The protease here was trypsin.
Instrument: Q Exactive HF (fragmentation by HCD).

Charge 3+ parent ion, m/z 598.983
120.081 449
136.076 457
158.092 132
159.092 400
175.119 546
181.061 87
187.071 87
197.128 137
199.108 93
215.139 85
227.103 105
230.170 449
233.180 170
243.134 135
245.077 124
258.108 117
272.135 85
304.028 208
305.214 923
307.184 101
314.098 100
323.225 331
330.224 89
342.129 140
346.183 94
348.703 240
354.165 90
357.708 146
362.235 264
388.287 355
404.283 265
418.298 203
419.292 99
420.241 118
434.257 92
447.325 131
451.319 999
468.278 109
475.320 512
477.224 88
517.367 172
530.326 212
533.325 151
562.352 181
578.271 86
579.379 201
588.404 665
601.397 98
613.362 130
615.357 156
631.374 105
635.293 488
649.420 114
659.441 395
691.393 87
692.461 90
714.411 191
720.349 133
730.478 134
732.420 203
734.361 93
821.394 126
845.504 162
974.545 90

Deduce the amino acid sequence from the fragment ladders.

The neutral mass calculated from the precursor m/z 598.983 and charge 3+ is 1793.927 Da.

With water plus a proton (19.018) as the starting point, the y ladder from the C-terminus reads:
y1 175.119: +156.101 = R
y3 346.183: +171.064 = tentatively G + N, order unknown
y4 477.224: +131.041 = M
y5 578.271: +101.047 = T
y6 635.293: +57.022 = G
y7 734.361: +99.068 = V
y8 821.394: +87.033 = S
Between the last y ion and the whole peptide (MH+): 973.54 = a gap, not read here

b ladder (N-terminus first), start = proton (1.007):
b1 362.235: +361.228 = G with the terminal +304.21
b2 475.320: +113.085 = L/I
b3 588.404: +113.084 = L/I
b4 659.441: +71.037 = A
b5 730.478: +71.037 = A
b6 845.504: +115.026 = D
b7 974.545: +129.041 = E

The steps fix [+304.2071]-GLLAADESVGTM(171.064 Da)R, where a mass stands for residues that they leave open. Read L as L or I.

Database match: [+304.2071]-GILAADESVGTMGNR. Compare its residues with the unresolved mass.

The gap of 171.064 is GN, calculated 171.064.
Whole peptide: calculated 1793.927 Da, measured 1793.927.

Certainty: firm
Fragment ions:
ion	m/z
y1-NH3	158.09
y1	175.12
int(AAD)	258.11
y2-NH3	272.14
cleaved tag	305.21
y3	346.18
b1	362.24
a2	447.33
b2	475.32
y4	477.22
y5	578.27
b3	588.40
y6	635.29
b4	659.44
b5	730.48
y7	734.36
y8	821.39
b6	845.50
b7	974.55